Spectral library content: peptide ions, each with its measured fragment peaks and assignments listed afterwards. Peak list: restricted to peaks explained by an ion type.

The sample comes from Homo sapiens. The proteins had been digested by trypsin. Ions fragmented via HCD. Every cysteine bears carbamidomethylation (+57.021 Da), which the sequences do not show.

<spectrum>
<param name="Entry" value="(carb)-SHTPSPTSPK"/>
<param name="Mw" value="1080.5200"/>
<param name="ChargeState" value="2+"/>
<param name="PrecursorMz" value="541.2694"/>
<mz>713.382 268.104 244.165 814.430 369.151 532.261 110.072 467.243 250.093 129.102 529.298 147.113 239.114 226.154 331.196 341.156 130.086 695.373 470.225 616.330 796.426 476.244 820.365</mz>
<intensity>999 361 360 347 345 332 304 233 226 225 204 179 127 122 107 102 92 83 80 78 62 61 60</intensity>
<annotation>"y7+" "b2+" "y2+" "y8+" "b3+" "precursor-H2O++" "immonium H" "y9-H2O++" "b2-H2O+" "y1-H2O+" "y5+" "y1+" "int HT" "y2-H2O+" "y3+" "a3+" "y1-NH3+" "y7-H2O+" "int PSPTS" "y6+" "y8-H2O+" "y9++" "b8-H2O+"</annotation>
</spectrum>
Estimated confidence: confident

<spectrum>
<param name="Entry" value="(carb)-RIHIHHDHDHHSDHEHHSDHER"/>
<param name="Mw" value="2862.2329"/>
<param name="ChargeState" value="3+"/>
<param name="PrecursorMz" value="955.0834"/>
<mz>949.416 441.220 830.341 1183.499 1187.545 952.487 917.397 832.867 840.877 832.368 780.336 1203.512 592.255 947.883 1385.554 762.315 761.813 821.330 643.281 477.182 275.125 1046.434 947.388 1212.020 683.372 1298.517 831.863 700.406 546.315 556.247 820.426 837.459 1663.731 433.231 1324.599</mz>
<intensity>999 534 407 293 232 199 181 135 131 115 114 107 104 98 93 88 86 84 76 64 60 54 53 46 46 45 45 43 41 38 37 37 36 35 35</intensity>
<annotation>"precursor-NH3+++" "y3+" "y13++" "y9+" "b9-NH3+" "b7+" "y7+" "b13-NH3++ 13C" "b13++" "b13-NH3++" "y6+" "b19-NH3++" "y9++" "y15-H2O++ 13C" "y11+" "y12++ 13C" "y12++" "y13-H2O++" "y5+" "int DHHS" "int HH" "y8+" "y15-H2O++" "b19++" "b5-NH3+" "y10+" "b13-H2O++" "b5+" "b4-NH3+" "y4+" "b6-NH3+" "b6+" "b13-NH3+" "b3-NH3+" "b10-NH3+"</annotation>
</spectrum>
Estimated confidence: confident

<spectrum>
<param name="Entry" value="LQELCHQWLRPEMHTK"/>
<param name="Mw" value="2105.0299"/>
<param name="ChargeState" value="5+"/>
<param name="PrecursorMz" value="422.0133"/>
<mz>541.928 541.595 488.252 663.845 654.831 248.161 732.369 506.273 663.347 599.815 599.314 731.873 579.288 654.334 590.304 742.354 147.113 497.267</mz>
<intensity>999 862 781 451 371 369 353 351 345 339 328 314 252 232 207 195 185 178</intensity>
<annotation>"y12+++ 13C" "y12+++" "y11+++" "y10++ 13C" "y10-NH3++" "y2+" "y11++ 13C" "y8++" "y10++" "y9++ 13C" "y9++" "y11++" "y13+++" "y10-H2O++" "y9-H2O++" "y6+" "y1+" "y8-H2O++"</annotation>
</spectrum>
Estimated confidence: confident

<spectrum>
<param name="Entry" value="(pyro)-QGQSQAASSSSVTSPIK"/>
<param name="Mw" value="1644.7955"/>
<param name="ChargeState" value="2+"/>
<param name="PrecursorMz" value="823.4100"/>
<mz>297.119 583.245 1063.556 992.519 357.247 1135.599 1134.595 494.201 444.282 384.151 512.209 366.142 545.329 565.238 905.493 818.463 186.088 129.102 169.061</mz>
<intensity>999 710 446 440 400 375 334 321 302 183 166 165 134 129 123 109 89 72 55</intensity>
<annotation>"b3+" "b6+" "y11+" "y10+" "y3+" "y12+ 13C" "y12+" "b5-H2O+" "y4+" "b4+" "b5+" "b4-H2O+" "y5+" "b6-H2O+" "y9+" "y8+" "int GQ" "y1-H2O+" "b2+"</annotation>
</spectrum>
Estimated confidence: probable